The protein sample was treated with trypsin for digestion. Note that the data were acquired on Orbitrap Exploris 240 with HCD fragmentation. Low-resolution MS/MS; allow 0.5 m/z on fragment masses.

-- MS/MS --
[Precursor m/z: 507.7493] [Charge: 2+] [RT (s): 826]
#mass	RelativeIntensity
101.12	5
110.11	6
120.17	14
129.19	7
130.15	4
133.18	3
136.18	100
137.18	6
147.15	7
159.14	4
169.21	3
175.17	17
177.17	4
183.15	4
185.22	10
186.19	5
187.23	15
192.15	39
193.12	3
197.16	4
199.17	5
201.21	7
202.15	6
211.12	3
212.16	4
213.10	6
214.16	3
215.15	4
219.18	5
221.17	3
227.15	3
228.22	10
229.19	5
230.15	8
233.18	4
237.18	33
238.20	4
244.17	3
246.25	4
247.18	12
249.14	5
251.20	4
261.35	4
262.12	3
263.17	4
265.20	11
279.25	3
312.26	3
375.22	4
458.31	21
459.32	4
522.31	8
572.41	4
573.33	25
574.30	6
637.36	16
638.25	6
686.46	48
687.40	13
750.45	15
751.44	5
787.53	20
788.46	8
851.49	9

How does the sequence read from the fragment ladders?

The neutral mass calculated from the precursor m/z 507.7493 and charge 2+ is 1013.484 Da.

Reading the y ions from the C-terminus, with water plus a proton (19.018) as the start:
y1 175.17: +156.15 = R
y3 375.22: +200.05 = a gap that could be A + E, or C + P, or L/I + S, or T + V
y4 522.31: +147.09 = a gap consistent with F, or M(+15.99)
y5 637.36: +115.05 = D
y6 750.45: +113.09 = L/I
y7 851.49: +101.04 = T
From the last y ion to the intact peptide (MH+): 163.00 = Y

Reading, N- to C-terminus: YTLD(147.09 Da)(200.05 Da)R (unresolved stretches are given as masses). Leu and Ile weigh the same, so both are written L.

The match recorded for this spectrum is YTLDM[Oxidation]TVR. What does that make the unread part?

147.09 Da is M[Oxidation], whose residues add up to 147.035.
200.05 Da is TV, whose residues add up to 200.116.
Peptide mass: 1013.485 Da (calculated).

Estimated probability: 0.99
Fragment matches:
237.18: a2
175.17: y1
637.36: y5
750.45: y6
247.18: b2-18
265.20: b2
851.49: y7
522.31: y4
638.25: y5 iso1
751.44: y6 iso1
375.22: y3